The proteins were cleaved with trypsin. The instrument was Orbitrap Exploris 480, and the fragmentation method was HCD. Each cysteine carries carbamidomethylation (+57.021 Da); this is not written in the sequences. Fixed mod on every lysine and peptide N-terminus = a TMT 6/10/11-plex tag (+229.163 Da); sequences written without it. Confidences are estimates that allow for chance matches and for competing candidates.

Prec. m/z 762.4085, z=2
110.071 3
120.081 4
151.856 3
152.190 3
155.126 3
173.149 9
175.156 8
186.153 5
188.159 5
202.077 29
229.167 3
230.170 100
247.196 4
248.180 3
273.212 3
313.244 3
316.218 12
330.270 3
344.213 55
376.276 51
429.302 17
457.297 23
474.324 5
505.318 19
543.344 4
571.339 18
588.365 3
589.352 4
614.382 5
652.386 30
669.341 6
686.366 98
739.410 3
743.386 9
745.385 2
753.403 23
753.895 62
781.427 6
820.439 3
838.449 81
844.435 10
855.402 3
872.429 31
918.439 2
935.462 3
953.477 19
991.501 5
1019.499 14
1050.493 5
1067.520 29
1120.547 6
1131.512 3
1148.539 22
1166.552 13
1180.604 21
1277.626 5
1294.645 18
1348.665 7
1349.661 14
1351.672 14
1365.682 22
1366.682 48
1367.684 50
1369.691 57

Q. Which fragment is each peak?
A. 376.276 y1 +K | 505.318 y2 +E | 652.386 y3 +F | 781.427 y4 +E | 838.449 y5 +G | 953.477 y6 +D | 1067.520 y7 +N | 1180.604 y8 +L | 344.213 b1 +N | 457.297 b2 +L | 571.339 b3 +N | 686.366 b4 +D | 743.386 b5 +G | 872.429 b6 +E | 1019.499 b7 +F | 1148.539 b8 +E | 820.439 y5-H2O | 935.462 y6-H2O | 1050.493 y7-NH3 | 669.341 b4-NH3 | 855.402 b6-NH3 | 1131.512 b8-NH3 | 316.218 a1 | 429.302 a2 | 543.344 a3 | 844.435 a6 | 991.501 a7 | 1120.547 a8 | 753.403 precursor-H2O^2+ | 753.895 precursor-NH3^2+ | 120.081 F immonium | 230.170 intact tag

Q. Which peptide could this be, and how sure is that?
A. NLNDGEFEK (prob. 0.99)

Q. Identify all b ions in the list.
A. b1, b2, b3, b4, b5, b6, b7 and b8.

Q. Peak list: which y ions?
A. y1, y2, y3, y4, y5, y6, y7 and y8.

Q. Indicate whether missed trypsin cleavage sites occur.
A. It has none.